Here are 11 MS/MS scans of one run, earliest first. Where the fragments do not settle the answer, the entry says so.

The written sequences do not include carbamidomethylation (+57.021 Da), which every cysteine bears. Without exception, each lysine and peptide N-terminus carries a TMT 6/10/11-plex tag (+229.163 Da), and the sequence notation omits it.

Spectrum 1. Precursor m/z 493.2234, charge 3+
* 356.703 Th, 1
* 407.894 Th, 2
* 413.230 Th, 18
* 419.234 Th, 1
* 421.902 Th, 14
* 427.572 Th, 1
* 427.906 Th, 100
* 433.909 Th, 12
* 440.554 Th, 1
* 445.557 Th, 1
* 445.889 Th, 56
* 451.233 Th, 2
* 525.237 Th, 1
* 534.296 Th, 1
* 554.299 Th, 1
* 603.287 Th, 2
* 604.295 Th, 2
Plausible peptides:
1. YYRS[Phospho]TS[Phospho]RR [tentative]
2. YYRST[Phospho]S[Phospho]RR [doubtful]
3. YYRS[Phospho]T[Phospho]SRR [doubtful]
Protein: Serine/arginine-rich splicing factor 12 (PF3D7_0503300, Q8I468)
Labelled peaks (best match):
- b3(2+), 356.703
- b6-H3PO4(2+), 525.237
- b7-H3PO4(2+), 603.287

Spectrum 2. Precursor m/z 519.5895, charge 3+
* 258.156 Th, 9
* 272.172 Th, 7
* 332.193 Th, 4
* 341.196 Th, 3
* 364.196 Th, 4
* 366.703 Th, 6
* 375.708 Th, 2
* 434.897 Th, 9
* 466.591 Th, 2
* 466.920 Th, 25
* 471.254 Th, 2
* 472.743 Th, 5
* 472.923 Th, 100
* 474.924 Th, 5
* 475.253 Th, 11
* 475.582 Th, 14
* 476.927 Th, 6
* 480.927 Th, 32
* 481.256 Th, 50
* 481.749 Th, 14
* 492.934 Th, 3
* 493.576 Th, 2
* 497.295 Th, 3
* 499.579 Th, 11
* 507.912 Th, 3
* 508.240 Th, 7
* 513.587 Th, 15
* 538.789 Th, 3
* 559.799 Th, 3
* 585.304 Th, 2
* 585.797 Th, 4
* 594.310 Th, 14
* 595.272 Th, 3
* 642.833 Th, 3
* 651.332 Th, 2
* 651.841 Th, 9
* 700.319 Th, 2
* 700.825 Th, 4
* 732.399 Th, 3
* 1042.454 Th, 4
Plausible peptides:
1. YRNS[Phospho]PDRSPR [tentative]
2. YRNSPDRS[Phospho]PR [tentative]
Labelled peaks (best match):
- y4(2+), 258.156
- y2, 272.172
- b3(2+), 332.193
- y3-H2O, 341.196
- y6(2+), 364.196
- b4-H3PO4(2+), 366.703
- b6-H3PO4(2+), 472.743
- y4-H2O, 497.295
- parent-H2O(3+), 513.587
- b8-H3PO4(2+), 594.310
- b9-H3PO4(2+), 642.833
- b4-H3PO4, 732.399
- b6, 1042.454

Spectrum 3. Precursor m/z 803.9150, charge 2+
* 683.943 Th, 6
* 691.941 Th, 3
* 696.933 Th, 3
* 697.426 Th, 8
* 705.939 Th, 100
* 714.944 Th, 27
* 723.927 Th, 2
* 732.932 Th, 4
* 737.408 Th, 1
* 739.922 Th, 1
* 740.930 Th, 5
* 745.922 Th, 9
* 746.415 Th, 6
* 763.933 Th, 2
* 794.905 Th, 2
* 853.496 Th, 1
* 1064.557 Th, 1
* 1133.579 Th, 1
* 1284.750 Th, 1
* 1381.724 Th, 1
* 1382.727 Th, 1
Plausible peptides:
1. RNNRT[Phospho]IS[Phospho]K [fairly confident]
Mods: phosphorylation on T5 and phosphorylation on S7
Chemical formula: C55[13C]8H115N19[15N]2O23P2
Error: -0.3 ppm
Protein: Serine/arginine-rich splicing factor 1 (PF3D7_0517300, Q8I3T5)
Residues the ladder does not order: R1-I6, S7-K8
Labelled peaks:
- parent-H2O(2+), 794.905
- b5-H3PO4, 853.496
- b6, 1064.557
- b7-H3PO4, 1133.579

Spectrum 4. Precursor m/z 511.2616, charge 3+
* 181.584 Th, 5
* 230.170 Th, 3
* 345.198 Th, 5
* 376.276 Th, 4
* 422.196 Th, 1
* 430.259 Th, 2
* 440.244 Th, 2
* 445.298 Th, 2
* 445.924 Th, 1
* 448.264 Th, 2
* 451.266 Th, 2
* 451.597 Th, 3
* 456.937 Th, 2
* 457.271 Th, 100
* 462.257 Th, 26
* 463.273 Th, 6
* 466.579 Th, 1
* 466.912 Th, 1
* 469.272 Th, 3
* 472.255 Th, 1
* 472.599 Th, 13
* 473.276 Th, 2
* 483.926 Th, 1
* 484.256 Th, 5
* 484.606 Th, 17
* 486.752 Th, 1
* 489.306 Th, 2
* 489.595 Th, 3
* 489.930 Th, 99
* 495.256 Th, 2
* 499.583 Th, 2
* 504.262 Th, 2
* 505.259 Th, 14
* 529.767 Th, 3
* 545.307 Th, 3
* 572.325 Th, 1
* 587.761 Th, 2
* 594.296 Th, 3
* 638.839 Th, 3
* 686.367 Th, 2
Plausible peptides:
1. DNINM[Oxidation]RS[Phospho]K [fairly confident]
Mods: oxidation on M5 and phosphorylation on S7
Chemical formula: C54[13C]8H109N16[15N]2O22PS
Error: -0.1 ppm
Protein: Uncharacterized protein (PF3D7_1348600, A0A5K1K8Z2)
Residues the ladder does not order: N2-I3, M5-R6
Labelled peaks:
- cleaved tag, 230.170
- b1, 345.198
- y1, 376.276
- y2-H3PO4, 445.298
- parent-CH4SO(3+), 489.930
- b6(2+), 495.256
- parent-H2O(3+), 505.259
- b7-H3PO4(2+), 529.767
- y7-H3PO4(2+), 545.307
- b3, 572.325
- y7(2+), 594.296
- b4, 686.367

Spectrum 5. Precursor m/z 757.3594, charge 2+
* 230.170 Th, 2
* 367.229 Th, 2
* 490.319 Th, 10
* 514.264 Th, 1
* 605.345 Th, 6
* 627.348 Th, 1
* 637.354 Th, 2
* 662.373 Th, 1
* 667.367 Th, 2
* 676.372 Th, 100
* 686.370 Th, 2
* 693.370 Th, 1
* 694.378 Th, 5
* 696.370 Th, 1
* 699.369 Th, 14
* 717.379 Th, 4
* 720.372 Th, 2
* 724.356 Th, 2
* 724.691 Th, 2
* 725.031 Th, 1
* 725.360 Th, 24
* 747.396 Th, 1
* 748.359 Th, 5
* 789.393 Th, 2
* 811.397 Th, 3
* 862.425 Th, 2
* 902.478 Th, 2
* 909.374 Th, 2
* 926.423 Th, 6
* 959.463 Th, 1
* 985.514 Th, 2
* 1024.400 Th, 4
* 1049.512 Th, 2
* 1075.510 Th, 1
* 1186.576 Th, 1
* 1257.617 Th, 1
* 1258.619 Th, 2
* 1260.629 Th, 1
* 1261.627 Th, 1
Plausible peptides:
1. HM[Oxidation]LS[Phospho]DDNK [confident]
Mods: oxidation on M2 and phosphorylation on S4
Chemical formula: C54[13C]8H103N14[15N]2O23PS
Error: -0.5 ppm
Protein: Uncharacterized protein (PF3D7_1457900, Q8IKQ1)
Residues the ladder does not order: N7-K8
Labelled peaks:
- cleaved tag, 230.170
- b1, 367.229
- y2, 490.319
- b2, 514.264
- y3, 605.345
- b3, 627.348
- b4-H3PO4, 696.370
- y4, 720.372
- parent-CH4SO(2+), 725.360
- parent-H2O(2+), 748.359
- y5-H3PO4, 789.393
- b5-H3PO4, 811.397
- y6-H3PO4, 902.478
- b5, 909.374
- b6-H3PO4, 926.423
- b6, 1024.400
- y7-H3PO4, 1049.512

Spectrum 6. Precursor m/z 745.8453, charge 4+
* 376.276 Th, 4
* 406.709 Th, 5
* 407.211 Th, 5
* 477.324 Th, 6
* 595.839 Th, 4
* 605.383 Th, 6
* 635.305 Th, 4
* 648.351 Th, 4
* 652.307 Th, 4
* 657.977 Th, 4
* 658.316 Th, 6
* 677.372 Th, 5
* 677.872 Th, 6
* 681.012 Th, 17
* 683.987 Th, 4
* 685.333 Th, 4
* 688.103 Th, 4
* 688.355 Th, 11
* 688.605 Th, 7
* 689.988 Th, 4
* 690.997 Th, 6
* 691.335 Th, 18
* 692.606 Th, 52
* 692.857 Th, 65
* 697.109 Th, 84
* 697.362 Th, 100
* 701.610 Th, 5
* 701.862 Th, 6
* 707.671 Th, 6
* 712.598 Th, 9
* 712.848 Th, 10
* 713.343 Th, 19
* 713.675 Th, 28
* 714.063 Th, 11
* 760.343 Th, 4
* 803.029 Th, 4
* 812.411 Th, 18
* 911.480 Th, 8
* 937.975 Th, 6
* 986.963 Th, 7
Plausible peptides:
1. HTATGDVSSS[Phospho]S[Phospho]HAYSRNDIQTK [doubtful]
2. HTATGDVSS[Phospho]SS[Phospho]HAYSRNDIQTK [doubtful]
3. HTATGDVS[Phospho]SSS[Phospho]HAYSRNDIQTK [doubtful]
4. HTATGDVSS[Phospho]S[Phospho]SHAYSRNDIQTK [doubtful]
Labelled peaks (best match):
- y1, 376.276
- b6(2+), 406.709
- b6(2+) M+1, 407.211
- y2, 477.324
- y8(2+), 595.839
- y3, 605.383
- y9(2+), 677.372
- y9(2+) M+1, 677.872
- b6, 812.411
- b7, 911.480

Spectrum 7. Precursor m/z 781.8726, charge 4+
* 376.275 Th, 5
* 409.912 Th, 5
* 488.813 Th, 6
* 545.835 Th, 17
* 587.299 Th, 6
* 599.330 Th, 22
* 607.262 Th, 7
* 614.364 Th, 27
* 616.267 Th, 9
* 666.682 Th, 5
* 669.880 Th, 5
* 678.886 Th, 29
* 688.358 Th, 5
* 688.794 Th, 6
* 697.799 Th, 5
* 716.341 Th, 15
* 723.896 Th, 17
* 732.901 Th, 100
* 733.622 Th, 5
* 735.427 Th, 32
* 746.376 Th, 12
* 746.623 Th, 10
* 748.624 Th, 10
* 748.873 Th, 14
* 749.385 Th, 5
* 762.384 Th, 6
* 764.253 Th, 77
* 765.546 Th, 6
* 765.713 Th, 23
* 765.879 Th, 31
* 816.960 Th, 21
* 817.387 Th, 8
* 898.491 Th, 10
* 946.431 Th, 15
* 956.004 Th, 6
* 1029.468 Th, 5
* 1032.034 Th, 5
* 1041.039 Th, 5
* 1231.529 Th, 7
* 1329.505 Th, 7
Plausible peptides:
1. NNEETETS[Phospho]DYYIEHNENKK [tentative]
2. NNEETET[Phospho]SDYYIEHNENKK [doubtful]
Protein: Uncharacterized protein (PF3D7_1021700, Q8IJI6)
Labelled peaks (best match):
- y1, 376.275
- y6(3+), 409.912
- y4(2+), 488.813
- y5(2+), 545.835
- b3, 587.299
- y10(3+), 599.330
- y6(2+), 614.364
- y7-H2O(2+), 669.880
- y7(2+), 678.886
- b4, 716.341
- y8(2+), 735.427
- y9(2+), 816.960
- b5, 817.387
- y10(2+), 898.491
- b6, 946.431
- y11(2+), 956.004
- b7-H2O, 1029.468
- y13-H3PO4(2+), 1041.039
- b9-H3PO4, 1231.529
- b9, 1329.505

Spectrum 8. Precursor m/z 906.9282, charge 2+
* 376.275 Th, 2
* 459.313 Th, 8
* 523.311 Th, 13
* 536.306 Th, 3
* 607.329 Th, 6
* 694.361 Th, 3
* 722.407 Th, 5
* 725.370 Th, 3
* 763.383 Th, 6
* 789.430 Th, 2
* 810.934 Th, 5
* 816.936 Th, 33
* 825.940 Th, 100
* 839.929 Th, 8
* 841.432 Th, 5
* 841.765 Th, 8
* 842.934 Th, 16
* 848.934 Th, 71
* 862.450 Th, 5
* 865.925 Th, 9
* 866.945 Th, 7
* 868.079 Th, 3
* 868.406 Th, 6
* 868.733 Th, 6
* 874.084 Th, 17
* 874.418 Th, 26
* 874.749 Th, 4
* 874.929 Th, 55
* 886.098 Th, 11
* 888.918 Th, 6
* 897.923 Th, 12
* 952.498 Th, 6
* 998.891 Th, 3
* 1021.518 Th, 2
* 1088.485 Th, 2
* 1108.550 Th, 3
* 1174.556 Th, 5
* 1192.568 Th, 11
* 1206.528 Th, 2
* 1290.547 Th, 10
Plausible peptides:
1. FTESS[Phospho]VQSDM[Oxidation]K [confident]
Mods: phosphorylation on S5 and oxidation on M10
Chemical formula: C68[13C]8H124N15[15N]2O29PS
Error: +0.0 ppm
Protein: Heat shock 70 kDa protein (P11144)
Residues the ladder does not order: F1-E3, V6-Q7, S8-D9
Labelled peaks:
- y1, 376.275
- y2-CH4SO, 459.313
- y2, 523.311
- b3, 607.329
- b4, 694.361
- y4, 725.370
- b5-H3PO4, 763.383
- y5-CH4SO, 789.430
- b6-H3PO4, 862.450
- parent-CH4SO(2+), 874.929
- parent-H2O(2+), 897.923
- y6, 952.498
- y7-H3PO4, 1021.518
- b7, 1088.485
- y8-H3PO4, 1108.550
- b9-H3PO4, 1192.568
- y8, 1206.528
- b9, 1290.547

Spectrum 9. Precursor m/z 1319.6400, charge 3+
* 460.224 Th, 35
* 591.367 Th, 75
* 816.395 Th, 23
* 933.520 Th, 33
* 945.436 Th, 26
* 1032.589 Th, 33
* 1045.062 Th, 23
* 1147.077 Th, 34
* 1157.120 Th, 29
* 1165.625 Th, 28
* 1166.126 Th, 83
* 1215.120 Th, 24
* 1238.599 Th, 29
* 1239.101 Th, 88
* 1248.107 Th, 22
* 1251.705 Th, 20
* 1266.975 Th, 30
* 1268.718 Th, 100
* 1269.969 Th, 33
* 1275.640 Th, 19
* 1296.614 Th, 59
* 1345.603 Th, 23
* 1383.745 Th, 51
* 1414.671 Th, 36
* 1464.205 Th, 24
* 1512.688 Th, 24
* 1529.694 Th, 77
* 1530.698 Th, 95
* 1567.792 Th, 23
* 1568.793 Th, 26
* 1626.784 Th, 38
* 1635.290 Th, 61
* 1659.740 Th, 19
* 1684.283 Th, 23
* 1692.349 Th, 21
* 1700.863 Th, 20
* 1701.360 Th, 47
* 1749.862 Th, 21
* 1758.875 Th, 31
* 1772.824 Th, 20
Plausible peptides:
1. DDINEEQNNIDEIYKS[Phospho]DDHVVNLDNTK [fairly confident]
Mods: phosphorylation on S16
Chemical formula: C156[13C]12H266N40[15N]3O64P
Error: +1.2 ppm
Protein: Myosin E, putative (PF3D7_0613900, C6KSY1)
Residues the ladder does not order: D1-D2, I3-E5, Q7-I10, E12-D17, H19-V20, N22-D24, N25-K27
Labelled peaks:
- b2, 460.224
- y3, 591.367
- b5, 816.395
- y6, 933.520
- b6, 945.436
- y7, 1032.589
- y16-H3PO4(2+), 1165.625
- b17-H3PO4(2+), 1238.599
- y9, 1268.718
- y10, 1383.745
- b10, 1414.671
- b21(2+), 1512.688
- b11, 1529.694
- b11 M+1, 1530.698
- y12-H3PO4, 1567.792
- y12-H3PO4 M+1, 1568.793
- y23-H2O(2+), 1626.784
- y24-NH3(2+), 1684.283

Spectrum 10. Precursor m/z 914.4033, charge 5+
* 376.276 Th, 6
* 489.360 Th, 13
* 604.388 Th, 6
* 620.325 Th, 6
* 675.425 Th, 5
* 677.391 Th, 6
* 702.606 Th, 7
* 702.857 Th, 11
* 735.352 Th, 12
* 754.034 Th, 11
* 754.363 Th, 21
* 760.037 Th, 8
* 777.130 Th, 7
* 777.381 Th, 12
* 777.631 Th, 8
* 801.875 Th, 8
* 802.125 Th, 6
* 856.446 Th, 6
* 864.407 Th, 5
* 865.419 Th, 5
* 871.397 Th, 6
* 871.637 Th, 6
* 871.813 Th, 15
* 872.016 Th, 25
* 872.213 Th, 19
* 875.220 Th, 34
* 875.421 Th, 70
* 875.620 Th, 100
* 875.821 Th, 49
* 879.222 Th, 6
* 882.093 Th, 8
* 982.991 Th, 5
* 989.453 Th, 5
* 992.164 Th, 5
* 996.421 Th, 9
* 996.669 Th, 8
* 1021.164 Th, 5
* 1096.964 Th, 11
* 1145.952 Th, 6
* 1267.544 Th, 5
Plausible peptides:
1. QFDDANS[Phospho]YDNS[Phospho]DKGDQGEHDDNEDRFLFADLK [fairly confident]
Mods: phosphorylation on S7 and phosphorylation on S11
Chemical formula: C180[13C]12H284N47[15N]3O75P2
Error: +1.4 ppm
Protein: Tetratricopeptide repeat protein (PF3D7_0609900, C6KSU6)
Residues the ladder does not order: Q1-D3, A5-D15, Q16-D20, D21-E23, D24-F28
Labelled peaks:
- y1, 376.276
- y2, 489.360
- y3, 604.388
- b3, 620.325
- y4, 675.425
- y9(2+), 677.391
- b4, 735.352
- y17(3+), 760.037
- y12(2+), 856.446
- b7-H3PO4, 989.453
- b15-H3PO4(2+), 1096.964
- b15(2+), 1145.952
- b9-H3PO4, 1267.544

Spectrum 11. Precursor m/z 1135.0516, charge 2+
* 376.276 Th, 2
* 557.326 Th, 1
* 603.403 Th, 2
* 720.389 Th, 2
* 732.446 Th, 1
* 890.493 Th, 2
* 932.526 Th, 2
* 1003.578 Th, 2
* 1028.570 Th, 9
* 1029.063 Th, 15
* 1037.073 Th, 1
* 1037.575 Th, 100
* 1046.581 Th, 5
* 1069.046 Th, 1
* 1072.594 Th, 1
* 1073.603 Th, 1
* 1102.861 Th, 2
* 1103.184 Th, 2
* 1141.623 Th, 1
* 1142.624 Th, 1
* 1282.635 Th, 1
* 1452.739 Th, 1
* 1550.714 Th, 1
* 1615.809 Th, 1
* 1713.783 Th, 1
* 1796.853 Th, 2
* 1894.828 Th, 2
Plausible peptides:
1. NNVYGLLS[Phospho]S[Phospho]AEENIK [fairly confident]
Mods: phosphorylation on S8 and phosphorylation on S9
Chemical formula: C87[13C]8H157N21[15N]2O36P2
Error: +1.8 ppm
Protein: Development protein (PF3D7_1369200, A0A5K1K8M3)
Residues the ladder does not order: N1-V3, G5-L6, A10-E11, N13-I14
Labelled peaks:
- y1, 376.276
- b3, 557.326
- y3, 603.403
- b4, 720.389
- y4, 732.446
- b6, 890.493
- y6, 932.526
- b7, 1003.578
- b8-H3PO4, 1072.594
- b8-H3PO4 M+1, 1073.603

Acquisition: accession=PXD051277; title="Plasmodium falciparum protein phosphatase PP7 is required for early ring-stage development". Origin (species): Plasmodium falciparum 3D7. Sample conditions: strain: 3D7 DiCre PP7-HA:loxP; material: schizonts (saponin-lysed parasite pellet); medium: RPMI 1640 with Albumax II in human erythrocytes; extract: SMOAC phosphopeptide enrichment, basic reversed-phase fractionation; tmt channels: vehicle (DMSO) vs rapamycin-induced PP7 disruption, 5 each; fraction: fraction 4. Proteolysis: trypsin. Mass spectrometer Orbitrap Eclipse, fragmentation CID.